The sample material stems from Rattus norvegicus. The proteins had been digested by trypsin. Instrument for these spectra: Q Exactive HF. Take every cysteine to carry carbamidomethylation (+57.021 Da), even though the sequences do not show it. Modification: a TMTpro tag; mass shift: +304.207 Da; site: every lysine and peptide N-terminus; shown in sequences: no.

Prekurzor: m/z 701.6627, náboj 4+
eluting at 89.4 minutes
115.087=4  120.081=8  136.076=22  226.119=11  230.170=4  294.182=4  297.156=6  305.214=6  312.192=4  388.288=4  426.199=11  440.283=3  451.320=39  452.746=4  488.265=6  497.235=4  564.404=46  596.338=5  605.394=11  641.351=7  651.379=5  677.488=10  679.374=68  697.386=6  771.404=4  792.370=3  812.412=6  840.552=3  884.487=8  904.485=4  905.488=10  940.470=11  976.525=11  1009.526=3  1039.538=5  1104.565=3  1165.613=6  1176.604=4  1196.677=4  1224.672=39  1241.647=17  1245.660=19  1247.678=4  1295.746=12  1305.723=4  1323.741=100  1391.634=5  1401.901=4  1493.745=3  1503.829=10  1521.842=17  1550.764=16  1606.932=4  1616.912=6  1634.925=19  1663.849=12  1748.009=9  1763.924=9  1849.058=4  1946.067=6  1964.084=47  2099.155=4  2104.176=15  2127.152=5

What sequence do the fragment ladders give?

Precursor neutral mass is 2802.622 Da (m/z 701.6627, charge state 4+).

From a start of water plus a proton (19.018), the y ions read from the C-terminal end:
y1 451.320: +432.302 = K(+304.21)
y2 564.404: +113.084 = L/I
y3 677.488: +113.084 = L/I
y4 840.552: +163.064 = Y
From the final y ion to the full peptide (MH+): 1963.08 = an unresolved gap

Starting from a proton (1.007), the b series reads from the N-terminus:
b 792.370: +791.363 = an unresolved gap
b 1224.672: +432.302 = K(+304.21)
b 1323.741: +99.069 = V
b 1521.842: +198.101 = a mass that would fit P + T
b 1634.925: +113.083 = L/I
b 1748.009: +113.084 = L/I
b 1849.058: +101.049 = T
b 1964.084: +115.026 = D
b 2127.152: +163.068 = Y
Between the last b ion and the whole peptide (MH+ - H2O): 658.47 = an unresolved gap

That gives (791.363 Da)KV(198.101 Da)LLTDYLLK; these steps do not settle the rest. L = Leu or Ile.

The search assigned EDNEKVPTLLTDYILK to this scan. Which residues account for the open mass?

791.363 = [+304.2071]-EDNE (calculated 791.362)
198.101 = PT (calculated 198.100)
The whole peptide comes to 2802.620 Da, against 2802.622 measured.

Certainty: 99%
Annotated peaks: 136.08 immonium Y, 294.18 PTL-H2O internal, 305.21 intact tag, 312.19 PTL internal, 451.32 y1, 564.40 y2, 641.35 PTLLTD internal, 677.49 y3, 792.37 b4, 840.55 y4, 1196.68 a5, 1224.67 b5, 1295.75 a6, 1305.72 b6-H2O, 1323.74 b6, 1503.83 b8-H2O, 1521.84 b8, 1606.93 a9, 1616.91 b9-H2O, 1634.93 b9, 1748.01 b10, 1849.06 b11, 1946.07 b12-H2O, 1964.08 b12, 2099.16 a13, 2127.15 b13